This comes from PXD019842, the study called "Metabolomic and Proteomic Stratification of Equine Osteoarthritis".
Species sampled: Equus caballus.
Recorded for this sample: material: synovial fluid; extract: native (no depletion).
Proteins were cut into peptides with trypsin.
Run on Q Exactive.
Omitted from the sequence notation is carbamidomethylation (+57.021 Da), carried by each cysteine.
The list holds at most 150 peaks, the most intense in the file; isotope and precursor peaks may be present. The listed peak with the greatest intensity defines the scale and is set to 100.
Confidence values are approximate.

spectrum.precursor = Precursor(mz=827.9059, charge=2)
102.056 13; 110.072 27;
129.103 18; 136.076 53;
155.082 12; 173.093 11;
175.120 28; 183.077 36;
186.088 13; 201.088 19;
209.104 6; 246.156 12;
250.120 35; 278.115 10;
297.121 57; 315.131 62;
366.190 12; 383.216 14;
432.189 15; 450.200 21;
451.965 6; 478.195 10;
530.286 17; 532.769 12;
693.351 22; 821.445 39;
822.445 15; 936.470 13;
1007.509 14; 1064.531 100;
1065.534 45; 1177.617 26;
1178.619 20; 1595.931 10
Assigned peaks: 175.120 = y1 +R, 246.156 = y2 +A, 383.216 = y3 +H, 530.286 = y4 +F, 693.351 = y5 +Y, 821.445 = y6 +K, 936.470 = y7 +D, 1007.509 = y8 +A, 1064.531 = y9 +G, 532.769 = y9^2, 1177.617 = y10 +I, 201.088 = b2 +EA, 315.131 = b3 +N, 478.195 = b4 +Y, 366.190 = y3-NH3, 183.077 = b2-H2O, 297.121 = b3-H2O, 102.056 = a1, 173.093 = a2, 450.200 = a4, 186.088 = internal-AN, 209.104 = internal-HA, 250.120 = internal-NY-CO, 278.115 = internal-NY, 110.072 = immonium H, 136.076 = immonium Y, 822.445 = y6 13C, 1065.534 = y9 13C, 1178.619 = y10 13C
Top hit: EANYIGADKYFHAR
Posterior probability: 99%
Other contenders: none
Mods: none | Elemental formula: C75H107N21O22 | Theoretical neutral mass: 1653.7900 Da | Matched intensity: 93% | Cleavages seen: 12 of 13 | Measured neutral mass: 1653.797 Da | Order taken from the database: E1-A2